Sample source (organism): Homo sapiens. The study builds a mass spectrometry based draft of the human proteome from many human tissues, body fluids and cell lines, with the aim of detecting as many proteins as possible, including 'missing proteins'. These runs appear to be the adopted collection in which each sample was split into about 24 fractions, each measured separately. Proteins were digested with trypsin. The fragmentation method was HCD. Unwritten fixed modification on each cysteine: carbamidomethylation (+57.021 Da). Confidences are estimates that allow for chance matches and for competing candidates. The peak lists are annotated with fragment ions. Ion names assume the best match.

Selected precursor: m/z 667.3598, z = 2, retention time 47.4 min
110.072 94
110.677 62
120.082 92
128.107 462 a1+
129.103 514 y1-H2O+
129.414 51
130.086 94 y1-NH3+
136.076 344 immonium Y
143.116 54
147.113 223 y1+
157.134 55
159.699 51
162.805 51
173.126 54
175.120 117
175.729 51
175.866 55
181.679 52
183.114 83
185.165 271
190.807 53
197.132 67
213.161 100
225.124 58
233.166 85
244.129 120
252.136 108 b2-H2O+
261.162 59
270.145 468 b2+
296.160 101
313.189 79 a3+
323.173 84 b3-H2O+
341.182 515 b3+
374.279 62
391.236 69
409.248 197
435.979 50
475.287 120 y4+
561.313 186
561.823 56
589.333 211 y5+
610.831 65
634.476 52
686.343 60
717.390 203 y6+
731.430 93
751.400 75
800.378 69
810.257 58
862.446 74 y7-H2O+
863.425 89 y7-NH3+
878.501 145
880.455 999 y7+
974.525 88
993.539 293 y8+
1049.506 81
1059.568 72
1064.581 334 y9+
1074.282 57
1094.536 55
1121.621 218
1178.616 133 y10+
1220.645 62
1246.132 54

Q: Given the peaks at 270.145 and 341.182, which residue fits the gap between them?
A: The gap comes to 71.037. The residue that fits is alanine (A), residue mass 71.037.

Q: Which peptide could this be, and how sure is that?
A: (ac)-LNAIYQNNLTK (prob. 0.99)

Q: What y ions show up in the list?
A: y1, y4, y5, y6, y7, y8, y9 and y10.